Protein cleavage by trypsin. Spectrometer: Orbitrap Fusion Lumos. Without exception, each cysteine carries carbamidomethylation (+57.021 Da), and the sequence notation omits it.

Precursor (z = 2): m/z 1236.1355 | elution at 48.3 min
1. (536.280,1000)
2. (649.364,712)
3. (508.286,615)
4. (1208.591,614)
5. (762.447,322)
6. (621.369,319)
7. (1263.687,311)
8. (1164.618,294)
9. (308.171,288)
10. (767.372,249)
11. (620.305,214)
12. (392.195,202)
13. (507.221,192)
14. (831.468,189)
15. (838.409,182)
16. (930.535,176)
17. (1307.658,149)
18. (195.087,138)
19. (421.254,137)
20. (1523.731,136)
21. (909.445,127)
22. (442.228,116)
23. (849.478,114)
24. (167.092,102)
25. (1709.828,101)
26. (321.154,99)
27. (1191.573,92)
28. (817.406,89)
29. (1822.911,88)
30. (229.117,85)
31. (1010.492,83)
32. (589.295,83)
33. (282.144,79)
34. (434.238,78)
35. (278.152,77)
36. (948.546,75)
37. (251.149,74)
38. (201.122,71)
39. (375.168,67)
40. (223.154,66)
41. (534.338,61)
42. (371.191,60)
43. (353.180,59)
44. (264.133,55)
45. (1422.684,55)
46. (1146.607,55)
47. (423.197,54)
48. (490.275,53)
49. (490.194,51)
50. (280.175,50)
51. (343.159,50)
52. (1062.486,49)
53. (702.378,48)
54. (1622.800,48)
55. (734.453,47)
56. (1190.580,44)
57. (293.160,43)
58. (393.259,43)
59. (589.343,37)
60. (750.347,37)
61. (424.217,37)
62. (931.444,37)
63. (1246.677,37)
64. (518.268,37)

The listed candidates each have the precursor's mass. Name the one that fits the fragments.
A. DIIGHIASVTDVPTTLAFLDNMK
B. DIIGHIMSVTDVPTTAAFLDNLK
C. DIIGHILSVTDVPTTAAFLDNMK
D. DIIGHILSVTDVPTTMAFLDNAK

C fits best. The b and y ion matches total 10 for A, 4 for B, 23 for C and 17 for D.

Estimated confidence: 99%
Identified fragments: GH-CO internal 167.092, GH internal 195.087, a(2) 201.122, HI-CO internal 223.154, b(2) 229.117, HI internal 251.149, y(2) 278.152, IGH internal 308.171, LDN internal 343.159, PTTA internal 371.191, y(3)-NH3 375.168, y(3) 392.195, IIGH internal 421.254, PTTAA internal 442.228, y(4)-NH3 490.194, y(4) 507.221, a(5) 508.286, b(5)-H2O 518.268, b(5) 536.280, PTTAAF internal 589.295, y(5) 620.305, a(6) 621.369, b(6) 649.364, a(7) 734.453, y(6)-NH3 750.347, b(7) 762.447, y(6) 767.372, b(8)-H2O 831.468, y(7) 838.409, b(8) 849.478, y(8) 909.445, b(9)-H2O 930.535, b(9) 948.546, y(9) 1010.492, b(11)-H2O 1146.607, b(11) 1164.618, y(11)-H2O 1190.580, y(11)-NH3 1191.573, y(11) 1208.591, b(12) 1263.687, y(12) 1307.658, y(13) 1422.684, y(14) 1523.731, y(15) 1622.800, y(16) 1709.828, y(17) 1822.911